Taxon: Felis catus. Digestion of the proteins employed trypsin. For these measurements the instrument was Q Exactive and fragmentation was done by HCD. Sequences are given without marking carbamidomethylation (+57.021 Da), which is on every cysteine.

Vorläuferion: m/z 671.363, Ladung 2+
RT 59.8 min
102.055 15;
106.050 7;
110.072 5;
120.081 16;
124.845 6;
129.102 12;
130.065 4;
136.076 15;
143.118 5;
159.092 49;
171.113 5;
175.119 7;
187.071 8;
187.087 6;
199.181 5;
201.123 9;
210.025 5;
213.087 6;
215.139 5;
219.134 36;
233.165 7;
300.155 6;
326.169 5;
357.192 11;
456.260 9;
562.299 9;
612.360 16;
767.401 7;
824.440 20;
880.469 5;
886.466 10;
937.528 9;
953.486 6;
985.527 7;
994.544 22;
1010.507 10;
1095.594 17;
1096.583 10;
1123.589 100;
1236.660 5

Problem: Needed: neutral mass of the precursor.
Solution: It is 1340.711 Da, since (m/z − 1.00728) × 2 gives that value.

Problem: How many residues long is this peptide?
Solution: Length: 12 residues.

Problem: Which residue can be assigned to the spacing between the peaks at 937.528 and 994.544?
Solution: Gap: 57.016 | Match: glycine (G) | Residue mass: 57.021

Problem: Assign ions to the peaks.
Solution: 106.05 is y1 +S; 219.13 is y2 +L; 886.47 is y8; 985.53 is y9 +V; 171.11 is b2 +LG; 357.19 is b3 +W; 456.26 is b4 +V; 612.36 is b5 +R; 824.44 is b7 +PD; 937.53 is b8 +L; 994.54 is b9 +G; 1123.59 is b10 +E; 562.30 is b10^2+; 1236.66 is b11 +L; 201.12 is y2-18; 143.12 is a2; 1095.59 is a10; 187.07 is int. GE; 213.09 is int. PD; 300.16 is int. LGE; 326.17 is int. PDL; 102.06 is Imm-E; 159.09 is Imm-W

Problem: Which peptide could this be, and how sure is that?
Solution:
  LGWVRPDLGELS (confident)

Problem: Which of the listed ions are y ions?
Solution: y1, y2, y8 and y9.

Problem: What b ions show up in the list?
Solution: b2, b3, b4, b5, b7, b8, b9, b10 and b11.

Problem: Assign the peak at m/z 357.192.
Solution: For m/z 357.192, the assignment is b3: the first 3 residues (LGW), charge 1+.